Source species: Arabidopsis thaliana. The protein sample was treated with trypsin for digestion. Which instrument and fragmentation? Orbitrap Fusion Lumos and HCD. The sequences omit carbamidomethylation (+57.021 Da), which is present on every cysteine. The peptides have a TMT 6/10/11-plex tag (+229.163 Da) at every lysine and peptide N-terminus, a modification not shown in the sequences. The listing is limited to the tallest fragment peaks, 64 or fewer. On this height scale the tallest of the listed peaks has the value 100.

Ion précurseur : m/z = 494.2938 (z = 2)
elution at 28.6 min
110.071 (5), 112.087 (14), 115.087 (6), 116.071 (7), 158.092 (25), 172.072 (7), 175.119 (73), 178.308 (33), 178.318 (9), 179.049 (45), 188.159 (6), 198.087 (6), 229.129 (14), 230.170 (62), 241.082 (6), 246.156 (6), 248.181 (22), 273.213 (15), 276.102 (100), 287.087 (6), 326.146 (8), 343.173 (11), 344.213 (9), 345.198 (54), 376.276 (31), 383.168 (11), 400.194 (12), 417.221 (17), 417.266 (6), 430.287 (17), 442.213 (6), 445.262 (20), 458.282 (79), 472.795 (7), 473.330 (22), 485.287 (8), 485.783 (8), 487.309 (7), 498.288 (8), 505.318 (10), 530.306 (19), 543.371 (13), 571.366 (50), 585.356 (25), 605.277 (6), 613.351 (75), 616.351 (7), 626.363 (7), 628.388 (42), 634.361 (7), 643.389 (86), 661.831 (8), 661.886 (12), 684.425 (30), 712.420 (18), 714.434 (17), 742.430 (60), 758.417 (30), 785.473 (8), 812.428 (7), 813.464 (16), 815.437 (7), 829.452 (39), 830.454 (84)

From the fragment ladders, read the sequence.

Precursor: m/z 494.2938; charge: 2+; neutral mass: 986.573 Da.

The y series is read from the C-terminus and starts from water plus a proton (19.018):
y1 175.119: +156.101 = R
y2 246.156: +71.037 = A
y4 417.221: +171.065 = a gap that fits G + N (order open)
y5 530.306: +113.085 = L/I
y6 643.389: +113.083 = L/I
Last y ion to MH+: 344.19 = D with the terminal +229.16

The b ions, taken from the N-terminus, build up from a proton (1.007):
b1 345.198: +344.191 = D with the terminal +229.16
b2 458.282: +113.084 = L/I
b3 571.366: +113.084 = L/I
b4 628.388: +57.022 = G
b5 742.430: +114.042 = N
b6 813.464: +71.034 = A
Difference between MH+ less water and the last b ion: 156.11 = R

The match is the peptide DLIGNAR. Its calculated mass is 986.571 Da. Caveat: nothing in these steps tells L from I.

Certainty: 99%
Fragment matches:
- 175.119: y1
- 246.156: y2
- 417.221: y4
- 530.306: y5
- 643.389: y6
- 345.198: b1
- 458.282: b2
- 571.366: b3
- 628.388: b4
- 742.430: b5
- 813.464: b6
- 158.092: y1-NH3
- 229.129: y2-NH3
- 343.173: y3-NH3
- 400.194: y4-NH3
- 626.363: y6-NH3
- 430.287: a2
- 543.371: a3
- 714.434: a5
- 785.473: a6
- 485.287: precursor-H2O^2+
- 485.783: precursor-NH3^2+
- 172.072: GN internal
- 112.087: R-NH3 immonium
- 230.170: whole tag